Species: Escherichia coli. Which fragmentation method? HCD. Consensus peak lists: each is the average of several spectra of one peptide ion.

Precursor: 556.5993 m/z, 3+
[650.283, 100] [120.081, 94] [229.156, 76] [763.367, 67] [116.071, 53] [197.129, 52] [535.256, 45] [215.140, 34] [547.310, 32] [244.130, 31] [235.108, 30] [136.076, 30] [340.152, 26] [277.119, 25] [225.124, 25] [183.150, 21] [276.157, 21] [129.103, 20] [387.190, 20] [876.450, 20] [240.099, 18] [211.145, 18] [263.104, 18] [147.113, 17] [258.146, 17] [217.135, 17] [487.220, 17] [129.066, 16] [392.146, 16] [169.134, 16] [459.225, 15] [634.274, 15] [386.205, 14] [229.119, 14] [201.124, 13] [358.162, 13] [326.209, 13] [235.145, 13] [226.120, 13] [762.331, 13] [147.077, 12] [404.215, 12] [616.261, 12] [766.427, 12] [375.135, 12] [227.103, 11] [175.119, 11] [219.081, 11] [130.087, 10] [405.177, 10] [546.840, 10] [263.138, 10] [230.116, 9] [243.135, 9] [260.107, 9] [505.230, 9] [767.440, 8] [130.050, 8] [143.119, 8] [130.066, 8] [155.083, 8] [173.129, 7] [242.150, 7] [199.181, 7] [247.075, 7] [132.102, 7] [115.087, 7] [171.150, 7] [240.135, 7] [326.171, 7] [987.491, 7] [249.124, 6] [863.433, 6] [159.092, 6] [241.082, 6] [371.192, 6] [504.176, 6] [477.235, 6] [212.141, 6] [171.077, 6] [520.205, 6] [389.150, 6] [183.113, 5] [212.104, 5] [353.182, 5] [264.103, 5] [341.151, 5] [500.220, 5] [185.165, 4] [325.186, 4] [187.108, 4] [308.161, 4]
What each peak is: 147.113 = y1, 276.157 = y2, 404.215 = y3, 243.135 = b2, 358.162 = b3, 505.230 = b4, 634.274 = b5, 762.331 = b6, 129.103 = y1-H2O, 130.087 = y1-NH3, 258.146 = y2-H2O, 130.066 = y2-NH3^2+, 386.205 = y3-H2O, 387.190 = y3-NH3, 225.124 = b2-H2O, 340.152 = b3-H2O, 487.220 = b4-H2O, 616.261 = b5-H2O, 215.140 = a2, 477.235 = a4, 353.182 = internal EQL-H2O, 371.192 = internal EQL, 392.146 = internal DFE, 405.177 = internal FEQ, 520.205 = internal DFEQ, 120.081 = immonium F, 341.151 = b3-H2O 13C
Interpretation: EIDFEQLLEM(ox)QEK
Confidence in the match: 99%
Mods: oxidation on M10
Backbone bonds with an ion: 8 of 12
Residues the ladder does not order: E1-I2, L7-M10